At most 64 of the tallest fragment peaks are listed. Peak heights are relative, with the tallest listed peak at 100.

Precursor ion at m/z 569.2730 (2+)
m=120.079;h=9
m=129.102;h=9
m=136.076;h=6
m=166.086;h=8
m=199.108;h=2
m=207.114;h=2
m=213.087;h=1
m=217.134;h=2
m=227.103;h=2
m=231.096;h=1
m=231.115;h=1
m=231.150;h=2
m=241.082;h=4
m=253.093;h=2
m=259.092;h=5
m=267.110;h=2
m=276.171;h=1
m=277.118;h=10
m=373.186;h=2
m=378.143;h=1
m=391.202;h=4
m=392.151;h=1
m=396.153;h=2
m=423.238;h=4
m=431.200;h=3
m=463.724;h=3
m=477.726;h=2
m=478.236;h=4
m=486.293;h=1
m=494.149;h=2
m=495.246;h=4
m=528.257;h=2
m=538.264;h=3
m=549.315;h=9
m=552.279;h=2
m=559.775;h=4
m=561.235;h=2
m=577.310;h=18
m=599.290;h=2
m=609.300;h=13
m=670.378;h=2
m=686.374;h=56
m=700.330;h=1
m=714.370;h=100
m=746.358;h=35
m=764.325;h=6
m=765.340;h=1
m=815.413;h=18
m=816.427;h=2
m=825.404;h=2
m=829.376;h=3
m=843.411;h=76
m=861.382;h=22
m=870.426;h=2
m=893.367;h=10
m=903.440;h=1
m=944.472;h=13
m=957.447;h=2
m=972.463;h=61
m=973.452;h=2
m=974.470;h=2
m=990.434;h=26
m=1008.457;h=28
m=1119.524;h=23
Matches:
- YARSVHEEF (confidence 0.99)
PTMs: none; Chemical formula: C51H72N14O16; Theoretical neutral mass: 1136.5251 Da; Precursor error: +5.6 ppm; Bonds covered: 8 of 8; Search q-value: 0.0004; Source protein: 45 kDa calcium-binding protein (SDF4, Q9BRK5); Observed mass: 1136.531 Da
Peak labels: 714.370 = b6, 843.411 = b7, 972.463 = b8, 686.374 = a6, 577.310 = b5, 815.413 = a7, 277.118 = y2-H2O, 549.315 = a5, 120.079 = F immonium, 166.086 = y1, 136.076 = Y immonium, 259.092 = int EE, 391.202 = b3, 478.236 = b4, 241.082 = int EE-H2O, 267.110 = int HE, 974.470 = y8, 825.404 = b7-H2O, 477.726 = b8-H2O^2, 207.114 = a2, 561.235 = y4, 396.153 = int HEE, 957.447 = y8-NH3, 903.440 = y7, 231.096 = int EE-CO, 231.115 = b4-NH3^2, 378.143 = int HEE-H2O
Probable co-eluting peptide: KFDHADRTF/2 at m/z 568.78, with 276.171 = b2, 423.238 = y3, 528.257 = b4, 538.264 = y4, 599.290 = b5, 609.300 = y5, 746.358 = y6, 861.382 = y7, 870.426 = b7, 1008.457 = y8

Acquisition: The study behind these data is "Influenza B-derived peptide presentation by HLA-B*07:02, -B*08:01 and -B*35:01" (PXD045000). The specimen is from Homo sapiens. The sample: strain: C1R.B*35:01; material: B-lymphoblastoid cells; genotype: transfected with HLA-B*35:01; treatment: uninfected; extract: HLA class I peptides immunopurified with W6/32 antibody; fraction: pool 2. No digest: the peptides were measured without adding a protease. Acquisition instrument: Q Exactive.